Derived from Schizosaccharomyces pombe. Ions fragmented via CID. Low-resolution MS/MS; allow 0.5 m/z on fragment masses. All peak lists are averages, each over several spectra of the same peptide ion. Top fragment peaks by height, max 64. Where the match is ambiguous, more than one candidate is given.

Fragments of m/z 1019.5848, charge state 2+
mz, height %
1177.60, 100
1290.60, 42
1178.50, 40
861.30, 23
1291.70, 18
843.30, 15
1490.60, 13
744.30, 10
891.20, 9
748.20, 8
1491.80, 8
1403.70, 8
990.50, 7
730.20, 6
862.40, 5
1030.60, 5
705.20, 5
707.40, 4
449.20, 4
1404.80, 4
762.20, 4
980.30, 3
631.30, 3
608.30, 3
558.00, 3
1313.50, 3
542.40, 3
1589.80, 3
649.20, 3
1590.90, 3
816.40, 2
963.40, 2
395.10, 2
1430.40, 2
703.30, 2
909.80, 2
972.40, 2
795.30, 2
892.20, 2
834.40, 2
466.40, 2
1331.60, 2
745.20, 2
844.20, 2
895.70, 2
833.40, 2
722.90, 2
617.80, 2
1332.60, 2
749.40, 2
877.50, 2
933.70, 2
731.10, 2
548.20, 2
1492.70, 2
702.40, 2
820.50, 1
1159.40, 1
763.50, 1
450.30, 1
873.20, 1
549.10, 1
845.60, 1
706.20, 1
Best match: VYGEVSLLFPLIVAATFAK
How sure: 0.99
PTMs: none; Formula: C100H156N20O25; Share of listed intensity explained: 74%; Source protein: Probable deoxyhypusine synthase (SPBC1271.04c, O94337); Position in protein: 332-350; Residues the ladder does not order: V1-E4, P10-I12, A14-K19
Explained peaks:
608.30 → y6
707.40 → y7
1030.60 → y10
1177.60 → y11
1290.60 → y12
1403.70 → y13
1490.60 → y14
1589.80 → y15
795.30 → y15 2+
748.20 → b7
861.30 → b8
730.20 → b7-H2O
843.30 → b8-H2O
990.50 → b9-H2O
1313.50 → b12-H2O
731.10 → b7-H2O M+1
844.20 → b8-H2O M+1
862.40 → b8 M+1
1178.50 → y11 M+1
1291.70 → y12 M+1
1404.80 → y13 M+1
1590.90 → y15 M+1